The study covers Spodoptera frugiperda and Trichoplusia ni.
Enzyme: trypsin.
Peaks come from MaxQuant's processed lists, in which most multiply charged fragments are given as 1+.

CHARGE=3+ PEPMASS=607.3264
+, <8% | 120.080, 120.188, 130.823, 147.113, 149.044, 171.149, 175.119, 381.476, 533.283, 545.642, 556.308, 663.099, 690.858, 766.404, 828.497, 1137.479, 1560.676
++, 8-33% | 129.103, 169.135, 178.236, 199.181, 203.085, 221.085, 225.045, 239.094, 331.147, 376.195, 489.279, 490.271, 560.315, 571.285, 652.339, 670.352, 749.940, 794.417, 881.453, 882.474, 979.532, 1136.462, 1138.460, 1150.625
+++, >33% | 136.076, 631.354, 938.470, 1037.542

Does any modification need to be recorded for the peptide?
Nope.

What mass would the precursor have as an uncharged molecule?
By the relation M = (m/z − 1.00728) × 3, M is 1818.957 Da.

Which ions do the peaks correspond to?
175.119: y1
376.195: y3
489.279: y4
560.315: y5
631.354: y6
794.417: y7
881.453: y8
938.470: y9
1037.542: y10
1150.625: y11
571.285: b6
670.352: b7
652.339: b7-H2O
766.404: b8-NH3
136.076: imm(Y)

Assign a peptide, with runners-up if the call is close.
QTVAGNVLVGSYAALSNR [almost certain, 99%]